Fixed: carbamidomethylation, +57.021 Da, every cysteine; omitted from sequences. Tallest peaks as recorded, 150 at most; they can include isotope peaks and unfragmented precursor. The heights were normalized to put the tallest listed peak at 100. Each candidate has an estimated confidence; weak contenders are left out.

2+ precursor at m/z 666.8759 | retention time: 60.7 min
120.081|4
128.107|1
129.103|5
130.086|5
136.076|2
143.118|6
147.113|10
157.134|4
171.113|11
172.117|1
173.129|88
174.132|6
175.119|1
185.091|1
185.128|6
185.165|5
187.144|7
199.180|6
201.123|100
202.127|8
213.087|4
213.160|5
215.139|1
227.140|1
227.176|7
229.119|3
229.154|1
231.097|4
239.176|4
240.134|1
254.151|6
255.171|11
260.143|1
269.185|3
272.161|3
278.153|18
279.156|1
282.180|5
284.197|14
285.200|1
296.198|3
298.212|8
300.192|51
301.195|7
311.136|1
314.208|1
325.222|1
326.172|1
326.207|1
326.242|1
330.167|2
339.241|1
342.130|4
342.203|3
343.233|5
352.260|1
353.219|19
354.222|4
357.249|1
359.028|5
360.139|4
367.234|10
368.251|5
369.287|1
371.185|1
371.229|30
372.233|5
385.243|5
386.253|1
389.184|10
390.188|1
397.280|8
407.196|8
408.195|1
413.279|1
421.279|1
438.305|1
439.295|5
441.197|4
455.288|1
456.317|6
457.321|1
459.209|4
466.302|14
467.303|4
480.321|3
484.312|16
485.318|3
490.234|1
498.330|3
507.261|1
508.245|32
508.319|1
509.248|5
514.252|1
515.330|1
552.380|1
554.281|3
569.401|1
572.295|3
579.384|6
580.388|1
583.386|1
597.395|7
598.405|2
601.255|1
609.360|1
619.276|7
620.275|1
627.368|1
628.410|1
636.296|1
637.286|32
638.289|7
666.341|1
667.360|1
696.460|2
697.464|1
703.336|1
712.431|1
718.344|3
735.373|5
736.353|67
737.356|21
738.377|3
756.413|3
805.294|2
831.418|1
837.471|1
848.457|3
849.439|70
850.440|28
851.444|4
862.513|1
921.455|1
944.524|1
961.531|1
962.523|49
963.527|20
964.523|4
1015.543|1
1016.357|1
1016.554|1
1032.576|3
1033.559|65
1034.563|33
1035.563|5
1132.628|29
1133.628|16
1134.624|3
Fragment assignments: 147.113 y1; 278.153 y2; 407.196 y3; 508.245 y4; 637.286 y5; 736.353 y6; 849.439 y7; 962.523 y8; 1033.559 y9; 1132.628 y10; 201.123 b2; 300.192 b3; 371.229 b4; 484.312 b5; 597.395 b6; 696.460 b7; 129.103 y1-H2O; 130.086 y1-NH3; 260.143 y2-H2O; 389.184 y3-H2O; 490.234 y4-H2O; 619.276 y5-H2O; 718.344 y6-H2O; 1015.543 y9-H2O; 282.180 b3-H2O; 353.219 b4-H2O; 466.302 b5-H2O; 579.384 b6-H2O; 173.129 a2; 343.233 a4; 456.317 a5; 569.401 a6; 143.118 int VA-CO; 157.134 int AL-CO; 171.113 int VA; 185.128 int AL; 185.165 int LV-CO; 199.180 int LL-CO; 213.087 int ET-H2O; 213.160 int LV; 227.176 int LL; 229.119 int VE; 231.097 int ET; 284.197 int LVA; 298.212 int ALL; 326.242 int LLV; 330.167 int VET; 342.130 int ETQ(+0.98)-H2O; 342.203 int LVE; 360.139 int ETQ(+0.98); 397.280 int LVAL; 455.288 int LLVE; 459.209 int VETQ(+0.98); 172.117 int VA isotope; 174.132 a2 isotope; 202.127 b2 isotope; 279.156 y2 isotope; 285.200 int LVA isotope; 301.195 b3 isotope; 354.222 b4-H2O isotope; 372.233 b4 isotope; 390.188 y3-H2O isotope; 457.321 a5 isotope; 467.303 b5-H2O isotope; 485.318 b5 isotope; 509.248 y4 isotope; 580.388 b6-H2O isotope; 620.275 y5-H2O isotope; 638.289 y5 isotope; 697.464 b7 isotope; 737.356 y6 isotope; 850.440 y7 isotope; 851.444 y7 2nd isotope; 963.527 y8 isotope; 964.523 y8 2nd isotope; 1034.563 y9 isotope; 1035.563 y9 2nd isotope; 1133.628 y10 isotope; 1134.624 y10 2nd isotope
Proposed peptide: SLVALLVETQ(+0.98)MK (near certain, 99%)
PTMs: deamidation on Q10
Chemical formula: C59H105N13O19S
Precursor error: +0.2 ppm
Bond coverage: 10 of 11
Order not shown by the fragments: S1-L2

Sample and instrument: The sample is from Homo sapiens. Proteins were cut into peptides with trypsin. Fragmentation method: HCD.